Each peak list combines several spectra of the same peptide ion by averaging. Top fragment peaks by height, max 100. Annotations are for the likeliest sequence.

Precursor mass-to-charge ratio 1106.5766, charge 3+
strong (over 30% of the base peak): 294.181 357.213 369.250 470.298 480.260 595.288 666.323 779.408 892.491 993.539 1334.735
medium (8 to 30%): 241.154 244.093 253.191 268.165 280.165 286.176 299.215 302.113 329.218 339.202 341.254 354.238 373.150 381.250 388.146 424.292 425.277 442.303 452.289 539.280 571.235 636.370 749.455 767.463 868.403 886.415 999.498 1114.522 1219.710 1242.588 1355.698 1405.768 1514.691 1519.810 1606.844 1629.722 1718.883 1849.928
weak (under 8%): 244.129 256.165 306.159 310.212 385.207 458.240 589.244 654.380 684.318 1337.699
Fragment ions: 294.181 (y2), 480.260 (y3), 595.288 (y4), 666.323 (y5), 779.408 (y6), 892.491 (y7), 993.539 (y8), 1219.710 (y10), 1334.735 (y11), 1405.768 (y12), 1519.810 (y13), 1606.844 (y14), 1849.928 (y16), 369.250 (b4), 470.298 (b5), 654.380 (b7), 767.463 (b8), 1355.698 (b14), 452.289 (b5-H2O), 636.370 (b7-H2O), 749.455 (b8-H2O), 1337.699 (b14-H2O), 341.254 (a4), 442.303 (a5), 244.093 (internal DQ), 268.165 (internal IAT-H2O), 286.176 (internal IAT), 302.113 (internal DW), 373.150 (internal ADW), 385.207 (internal PSIS), 388.146 (internal SNAD)
Proposed peptides:
* ALIATPSISATEEALDQSNADLITLLADWFK [very strong, 99%]
PTMs: none
Elemental formula: C149H237N35O50
Monoisotopic mass: 3316.7079 Da
Intensity explained: 71%
Backbone bonds with an ion: 18 of 30
Source protein: Acetylornithine deacetylase (argE, P23908)
Protein's organism: Escherichia coli
Stretches of unproven order: A1-A4, P6-S7, S9-A14, D16-Q17, F30-K31

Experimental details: Sample: Escherichia coli. Fragmentation by HCD.